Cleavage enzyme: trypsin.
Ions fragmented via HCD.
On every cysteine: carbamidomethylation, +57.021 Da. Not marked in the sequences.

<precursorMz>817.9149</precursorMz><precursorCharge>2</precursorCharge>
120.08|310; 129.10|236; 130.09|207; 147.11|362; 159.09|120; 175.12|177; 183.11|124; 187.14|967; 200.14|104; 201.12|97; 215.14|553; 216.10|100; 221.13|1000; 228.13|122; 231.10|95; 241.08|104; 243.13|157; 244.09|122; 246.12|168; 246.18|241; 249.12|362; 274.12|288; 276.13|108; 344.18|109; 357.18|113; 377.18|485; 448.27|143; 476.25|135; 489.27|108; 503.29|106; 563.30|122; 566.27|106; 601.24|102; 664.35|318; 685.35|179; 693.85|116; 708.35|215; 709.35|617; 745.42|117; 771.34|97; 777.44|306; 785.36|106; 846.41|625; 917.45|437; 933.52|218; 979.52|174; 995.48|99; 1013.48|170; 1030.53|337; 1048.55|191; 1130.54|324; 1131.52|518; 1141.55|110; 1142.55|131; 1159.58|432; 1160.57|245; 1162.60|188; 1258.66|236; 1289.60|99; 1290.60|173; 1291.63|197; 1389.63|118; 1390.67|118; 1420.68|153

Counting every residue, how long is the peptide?
14 amino acid residues.

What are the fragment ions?
147.11 y1; 246.18 y2; 489.27 y4; 709.35 y6; 846.41 y7; 917.45 y8; 1030.53 y9; 1159.58 y10; 693.85 y12^2; 249.12 b2; 377.18 b3; 476.25 b4; 1389.63 b12; 129.10 y1-H2O; 130.09 y1-NH3; 1142.55 y10-NH3; 685.35 y12-NH3^2; 221.13 a2; 200.14 QV-CO internal; 215.14 EL-CO internal; 216.10 NE-CO internal; 228.13 QV internal; 243.13 EL internal; 244.09 NE internal; 276.13 FQ internal; 357.18 QVE internal; 120.08 immonium F

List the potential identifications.
TFQVELAHGYNEVK (0.99)